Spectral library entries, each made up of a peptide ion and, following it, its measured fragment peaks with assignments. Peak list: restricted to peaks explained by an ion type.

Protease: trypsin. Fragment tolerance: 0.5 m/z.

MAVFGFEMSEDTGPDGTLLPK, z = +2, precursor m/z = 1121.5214
357.28=14 (y3);628.51=33 (y6);629.47=14 (y6 isotope);782.52=16 (b7);840.60=54 (y8);
841.64=29 (y8 isotope);897.63=97 (y9);898.61=61 (y9 isotope);913.46=16 (b8);998.70=70 (y10);
999.69=46 (y10 isotope);1000.61=17 (b9);1242.81=48 (y12);1243.78=44 (y12 isotope);1329.82=100 (y13);
1330.84=95 (y13 isotope);1345.72=26 (b12);1460.86=49 (y14);1589.92=28 (y15);1794.06=18 (y17);
1981.11=19 (b19-H2O);1999.13=47 (b19)
Reliability: very high

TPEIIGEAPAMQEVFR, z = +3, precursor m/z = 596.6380
322.17=11 (y2);421.32=15 (y3);454.75=9 (b9 2+);489.30=100 (y8 2+);524.91=20 (y9 2+);
550.26=33 (y4);554.53=8 (b5);556.06=8 (b11 2+);678.43=42 (y5);684.44=16 (b13 2+);
733.83=16 (b14 2+);740.57=20 (b7);793.52=24 (b8-H2O);809.48=17 (y6);811.50=35 (b8);
880.68=8 (y7);977.65=10 (y8);979.66=27 (b10)
Reliability: very high

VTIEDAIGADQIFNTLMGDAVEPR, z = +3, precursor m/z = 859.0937
272.16=30 (y2);401.22=43 (y3);500.39=16 (y4);571.36=21 (y5);629.38=9 (b6);
686.32=21 (y6);724.42=25 (b7-H2O);725.49=10 (b7-H2O isotope);742.45=38 (b7);743.41=99 (y7);
786.07=33 (b15-H2O 2+);795.14=32 (b15 2+);799.48=11 (b8);870.52=21 (b9);874.45=68 (y8);
875.47=19 (y8 isotope);917.58=35 (y17 2+);945.68=10 (b18 2+);974.35=17 (y18 2+);985.60=11 (b10);
987.59=15 (y9);1003.35=11 (b19 2+);1029.82=11 (b20-H2O 2+);1038.87=45 (b20 2+);1079.00=14 (b21-H2O 2+);
1088.36=100 (b21 2+);1113.66=9 (b11);1152.88=41 (b22 2+);1226.72=16 (b12);1373.83=10 (b13)
Reliability: very high